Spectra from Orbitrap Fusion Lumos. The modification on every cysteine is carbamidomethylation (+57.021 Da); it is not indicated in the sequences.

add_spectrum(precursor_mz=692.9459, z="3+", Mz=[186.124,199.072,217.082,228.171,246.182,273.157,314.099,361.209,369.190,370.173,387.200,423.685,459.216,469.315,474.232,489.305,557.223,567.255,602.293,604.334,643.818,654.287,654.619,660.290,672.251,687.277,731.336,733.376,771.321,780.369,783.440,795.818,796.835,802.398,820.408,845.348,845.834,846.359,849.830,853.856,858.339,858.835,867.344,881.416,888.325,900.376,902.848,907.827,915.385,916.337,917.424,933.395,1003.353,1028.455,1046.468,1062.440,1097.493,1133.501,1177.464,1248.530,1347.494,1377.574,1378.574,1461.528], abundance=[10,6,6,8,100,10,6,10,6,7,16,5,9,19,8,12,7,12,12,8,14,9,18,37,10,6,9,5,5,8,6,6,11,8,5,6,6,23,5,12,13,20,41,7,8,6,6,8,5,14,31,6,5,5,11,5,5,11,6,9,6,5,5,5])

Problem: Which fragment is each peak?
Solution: y2 at 246.182; y3 at 361.209; y4 at 489.305; y5 at 604.334; y6 at 733.376; y7 at 900.376; y15(2+) at 902.848; b3 at 273.157; b4 at 387.200; b5 at 474.232; b6 at 602.293; b7 at 731.336; b8 at 846.359; b8(2+) at 423.685; b9 at 933.395; b10 at 1062.440; b11 at 1177.464; b16(2+) at 916.337; y2-18 at 228.171; y7-98 at 802.398; y8-98 at 917.424; y8-98(2+) at 459.216; y9-98 at 1046.468; y10-98 at 1133.501; y10-98(2+) at 567.255; y11-98 at 1248.530; y12-98 at 1377.574; y14-98(2+) at 796.835; y15-98(2+) at 853.856; b4-18 at 369.190; b4-17 at 370.173; b9-18 at 915.385; b16-98(2+) at 867.344; b16-17(2+) at 907.827; precursor-98(3+) at 660.290; precursor-17(3+) at 687.277; int. GK at 186.124; int. SE-18 at 199.072; int. SE at 217.082; y12-98 13C at 1378.574

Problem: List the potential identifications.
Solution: SGKNSQEDSEDS[Phospho]EDKDVK
Confidence: 0.99

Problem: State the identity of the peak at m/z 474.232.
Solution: That peak, m/z 474.232, is b5: the first 5 residues (SGKNS), charge 1+.

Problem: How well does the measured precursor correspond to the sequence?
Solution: The theoretical value, m/z 692.9462, yields a relative error of -0.5 ppm.

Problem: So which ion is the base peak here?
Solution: Peak at m/z 246.182, assigned y2: the last 2 residues (VK), charge 1+.

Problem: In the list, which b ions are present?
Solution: b3, b4, b5, b6, b7, b8, b9, b10, b11 and b16.